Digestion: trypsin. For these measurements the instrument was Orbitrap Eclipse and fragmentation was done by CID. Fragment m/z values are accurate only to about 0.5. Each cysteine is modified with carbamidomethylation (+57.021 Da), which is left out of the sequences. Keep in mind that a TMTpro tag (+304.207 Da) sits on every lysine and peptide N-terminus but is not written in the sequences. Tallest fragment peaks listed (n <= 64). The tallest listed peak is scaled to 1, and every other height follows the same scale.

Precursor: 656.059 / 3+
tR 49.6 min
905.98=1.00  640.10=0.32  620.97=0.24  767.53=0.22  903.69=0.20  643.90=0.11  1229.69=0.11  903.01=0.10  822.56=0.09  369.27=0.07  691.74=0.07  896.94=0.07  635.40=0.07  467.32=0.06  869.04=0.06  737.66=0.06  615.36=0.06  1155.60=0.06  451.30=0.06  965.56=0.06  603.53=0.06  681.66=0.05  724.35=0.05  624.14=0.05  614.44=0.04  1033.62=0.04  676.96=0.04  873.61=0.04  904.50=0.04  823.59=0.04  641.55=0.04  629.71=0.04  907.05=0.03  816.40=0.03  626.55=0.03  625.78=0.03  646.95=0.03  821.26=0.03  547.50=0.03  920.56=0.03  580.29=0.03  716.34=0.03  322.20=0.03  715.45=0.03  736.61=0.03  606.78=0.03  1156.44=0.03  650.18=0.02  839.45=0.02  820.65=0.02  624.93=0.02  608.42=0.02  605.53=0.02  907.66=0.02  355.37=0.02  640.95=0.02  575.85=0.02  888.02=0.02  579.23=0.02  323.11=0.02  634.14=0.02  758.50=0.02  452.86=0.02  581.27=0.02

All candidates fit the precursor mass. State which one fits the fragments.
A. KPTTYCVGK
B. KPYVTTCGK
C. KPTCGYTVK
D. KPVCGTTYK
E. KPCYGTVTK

D
Matches (b and y ions) = 7 for A, 7 for B, 6 for C, 16 for D and 7 for E.

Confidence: 0.99
What each peak is: a3 (905.98); y8 (1229.69); b1 (737.66); y8^2+ (615.36); y1 (451.30); y2 (614.44); y6 (1033.62); b7^2+ (676.96); y5 (873.61); y4 (816.40); b6^2+ (626.55); b4^2+ (547.50); y3 (715.45)